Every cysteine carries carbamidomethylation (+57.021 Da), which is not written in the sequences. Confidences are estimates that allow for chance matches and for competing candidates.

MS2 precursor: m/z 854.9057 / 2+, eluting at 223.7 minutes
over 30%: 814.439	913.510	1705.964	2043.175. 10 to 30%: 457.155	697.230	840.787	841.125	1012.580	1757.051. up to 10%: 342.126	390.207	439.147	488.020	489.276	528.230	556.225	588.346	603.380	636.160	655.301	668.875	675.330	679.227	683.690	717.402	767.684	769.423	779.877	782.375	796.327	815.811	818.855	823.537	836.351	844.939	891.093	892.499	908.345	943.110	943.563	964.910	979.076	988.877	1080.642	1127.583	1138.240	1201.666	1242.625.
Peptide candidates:
1. [Gln->pyro-Glu]-QEPEDDVVPEVVTNR	0.99
Monoisotopic mass: 1707.7952 Da; Precursor error: +1.0 ppm; Matched intensity: 46%; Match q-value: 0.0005; Protein match: Protein PAM68, chloroplastic (LOC112274542, A0A2K1ISM3); Location: 99-113; Neutral mass: 1707.797 Da; Stretches of unproven order: Q1-E4, T13-R15
Peak assignments:
| m/z | ion |
|---|---|
| 390.207 | y3+ |
| 457.155 | int. PEDD |
| 489.276 | y4+ |
| 556.225 | int. PEDDV |
| 588.346 | y5+ |
| 679.227 | b6-H2O+ |
| 697.230 | b6+ |
| 717.402 | y6+ |
| 814.439 | y7+ |
| 913.510 | y8+ |
| 1012.580 | y9+ |
| 1242.625 | y11+ |

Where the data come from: The sample was sourced from Physcomitrium patens. Cleavage enzyme: trypsin. Acquired on LTQ Orbitrap Velos.